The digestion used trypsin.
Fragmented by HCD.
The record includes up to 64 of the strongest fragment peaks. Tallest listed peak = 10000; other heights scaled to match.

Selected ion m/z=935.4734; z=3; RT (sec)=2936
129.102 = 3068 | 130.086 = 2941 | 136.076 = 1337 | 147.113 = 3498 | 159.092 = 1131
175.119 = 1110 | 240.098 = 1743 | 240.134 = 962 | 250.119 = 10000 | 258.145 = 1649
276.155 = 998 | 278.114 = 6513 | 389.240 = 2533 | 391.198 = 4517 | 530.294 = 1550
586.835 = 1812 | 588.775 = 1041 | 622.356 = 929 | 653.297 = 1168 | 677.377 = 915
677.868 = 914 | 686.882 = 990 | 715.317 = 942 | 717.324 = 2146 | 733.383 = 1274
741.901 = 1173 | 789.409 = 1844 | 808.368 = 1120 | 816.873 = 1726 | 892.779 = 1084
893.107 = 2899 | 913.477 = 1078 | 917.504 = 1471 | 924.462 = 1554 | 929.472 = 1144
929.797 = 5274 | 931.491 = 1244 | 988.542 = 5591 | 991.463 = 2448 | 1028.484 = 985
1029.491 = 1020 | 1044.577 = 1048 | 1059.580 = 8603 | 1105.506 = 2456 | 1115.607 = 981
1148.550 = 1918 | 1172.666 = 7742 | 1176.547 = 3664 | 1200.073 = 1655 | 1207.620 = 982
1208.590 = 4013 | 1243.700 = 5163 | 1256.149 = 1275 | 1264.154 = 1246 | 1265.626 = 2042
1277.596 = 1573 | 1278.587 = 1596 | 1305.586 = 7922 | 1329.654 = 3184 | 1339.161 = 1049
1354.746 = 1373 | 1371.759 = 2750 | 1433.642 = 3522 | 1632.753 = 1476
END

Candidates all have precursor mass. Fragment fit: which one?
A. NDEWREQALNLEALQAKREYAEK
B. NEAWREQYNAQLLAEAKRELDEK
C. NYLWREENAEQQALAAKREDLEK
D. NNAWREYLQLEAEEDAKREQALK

C (NYLWREENAEQQALAAKREDLEK).

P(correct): 0.99
Assigned peaks: y1-18 129.102, y1-17 130.086, immonium Y 136.076, y1 147.113, immonium W 159.092, a2 250.119, y2-18 258.145, y2 276.155, b2 278.114, y3 389.240, b3 391.198, y9(2+) 530.294, y10(2+) 586.835, b9(2+) 588.775, y11(2+) 622.356, b10(2+) 653.297, y12-18(2+) 677.377, y12-17(2+) 677.868, b11(2+) 717.324, b5 733.383, y13-17(2+) 741.901, y6 789.409, b13-17(2+) 808.368, b13(2+) 816.873, y7 917.504, parent-18(3+) 929.472, parent-17(3+) 929.797, y8 988.542, b7 991.463, y9 1059.580, b8 1105.506, a9 1148.550, y10 1172.666, b9 1176.547, b20-17(2+) 1200.073, b20(2+) 1208.590, y11 1243.700, y21(2+) 1264.154, a10 1277.596, b10 1305.586, b22(2+) 1329.654, y12 1371.759, b11 1433.642, b13 1632.753